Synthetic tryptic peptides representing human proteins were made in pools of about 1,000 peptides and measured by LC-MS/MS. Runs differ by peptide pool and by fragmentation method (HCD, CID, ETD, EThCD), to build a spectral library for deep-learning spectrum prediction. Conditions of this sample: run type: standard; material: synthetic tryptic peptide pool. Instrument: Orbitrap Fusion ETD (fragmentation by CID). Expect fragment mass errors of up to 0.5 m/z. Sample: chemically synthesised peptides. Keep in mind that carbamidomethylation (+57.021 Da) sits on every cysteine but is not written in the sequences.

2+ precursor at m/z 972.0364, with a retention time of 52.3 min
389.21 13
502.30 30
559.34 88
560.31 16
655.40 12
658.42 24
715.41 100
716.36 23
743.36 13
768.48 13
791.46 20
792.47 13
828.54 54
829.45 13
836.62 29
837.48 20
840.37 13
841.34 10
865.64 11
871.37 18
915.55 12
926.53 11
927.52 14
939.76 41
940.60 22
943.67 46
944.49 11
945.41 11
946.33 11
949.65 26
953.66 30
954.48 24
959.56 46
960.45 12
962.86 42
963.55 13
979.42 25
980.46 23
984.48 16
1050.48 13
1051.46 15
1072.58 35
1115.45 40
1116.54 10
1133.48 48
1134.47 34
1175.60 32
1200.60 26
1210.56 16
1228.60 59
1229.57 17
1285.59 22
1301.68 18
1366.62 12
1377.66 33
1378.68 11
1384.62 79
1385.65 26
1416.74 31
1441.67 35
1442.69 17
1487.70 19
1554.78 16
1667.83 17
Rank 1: AAAELADTQLMLGVGLIEK
Estimated confidence: 90%
PTMs: none
Formula: C85H147N21O28S
Monoisotopic mass: 1942.0445 Da
Cleavages seen: 14 of 18
Measured neutral mass: 1942.058 Da
Residues whose order the peaks leave open: E4-L5, E18-K19
Annotated peaks:
389.21 13 y3
502.30 30 y4
559.34 88 y5
560.31 16 y5 13C
655.40 12 ?
658.42 24 y6
715.41 100 y7
716.36 23 y7 13C
743.36 13 b8
768.48 13 ?
791.46 20 ?
792.47 13 ?
828.54 54 y8
829.45 13 y8 13C
836.62 29 ?
837.48 20 ?
840.37 13 ?
841.34 10 ?
865.64 11 y16++
871.37 18 b9
915.55 12 ?
926.53 11 ?
927.52 14 y18-H2O++
939.76 41 ?
940.60 22 ?
943.67 46 ?
944.49 11 ?
945.41 11 ?
946.33 11 ?
949.65 26 ?
953.66 30 ?
954.48 24 ?
959.56 46 y9
960.45 12 y9 13C
962.86 42 p-H2O++
963.55 13 ?
979.42 25 ?
980.46 23 ?
984.48 16 b10
1050.48 13 ?
1051.46 15 ?
1072.58 35 y10
1115.45 40 b11
1116.54 10 b11 13C
1133.48 48 ?
1134.47 34 ?
1175.60 32 ?
1200.60 26 y11
1210.56 16 b12-H2O
1228.60 59 b12
1229.57 17 b12 13C
1285.59 22 b13
1301.68 18 y12
1366.62 12 b14-H2O
1377.66 33 ?
1378.68 11 ?
1384.62 79 b14
1385.65 26 b14 13C
1416.74 31 y13
1441.67 35 b15
1442.69 17 b15 13C
1487.70 19 y14
1554.78 16 b16
1667.83 17 b17